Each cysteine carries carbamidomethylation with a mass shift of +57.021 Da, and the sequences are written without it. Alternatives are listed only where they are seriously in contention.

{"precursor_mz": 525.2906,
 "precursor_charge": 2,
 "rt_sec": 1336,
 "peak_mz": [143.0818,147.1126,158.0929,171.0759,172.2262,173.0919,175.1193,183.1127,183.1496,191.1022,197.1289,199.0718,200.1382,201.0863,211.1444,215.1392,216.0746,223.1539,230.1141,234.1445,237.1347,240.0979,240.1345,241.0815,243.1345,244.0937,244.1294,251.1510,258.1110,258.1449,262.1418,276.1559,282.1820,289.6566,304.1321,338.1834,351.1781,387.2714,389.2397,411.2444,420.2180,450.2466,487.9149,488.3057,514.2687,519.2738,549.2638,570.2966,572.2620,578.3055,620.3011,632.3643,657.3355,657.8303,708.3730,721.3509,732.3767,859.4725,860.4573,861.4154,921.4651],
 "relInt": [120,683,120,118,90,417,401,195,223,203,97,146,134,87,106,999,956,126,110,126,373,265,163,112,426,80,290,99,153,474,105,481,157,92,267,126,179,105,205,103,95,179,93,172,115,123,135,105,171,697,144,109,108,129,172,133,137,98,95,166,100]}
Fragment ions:
mz,ion
191.1022,y2 +AT
262.1418,y3 +A
237.1347,b2 +VH
351.1781,b3 +N
450.2466,b4 +V
578.3055,b5 +Q
289.6566,b5++
338.1834,b6++ +P
859.4725,b8 +LA
173.0919,y2-H2O
244.1294,y3-H2O
282.1820,internal-PLA
Peptide call: VHNVQPLAAT - 0.99
PTMs: none; Monoisotopic mass: 1048.5665 Da; Mass error: +0.1 ppm; Backbone bonds with an ion: 7 of 9; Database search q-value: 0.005; Protein match: Neurensin 1 (NRSN1, Q0VD08)

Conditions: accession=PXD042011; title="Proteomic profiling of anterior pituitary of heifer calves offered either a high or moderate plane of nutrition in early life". The biological source of the sample is Bos taurus. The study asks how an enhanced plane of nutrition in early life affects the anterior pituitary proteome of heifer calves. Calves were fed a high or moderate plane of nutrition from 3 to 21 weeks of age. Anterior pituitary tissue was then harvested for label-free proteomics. Recorded for this sample: material: anterior pituitary; time: 21 weeks of age. The protease here was trypsin. The mass spectrometer used was Q Exactive HF, with HCD as the fragmentation method.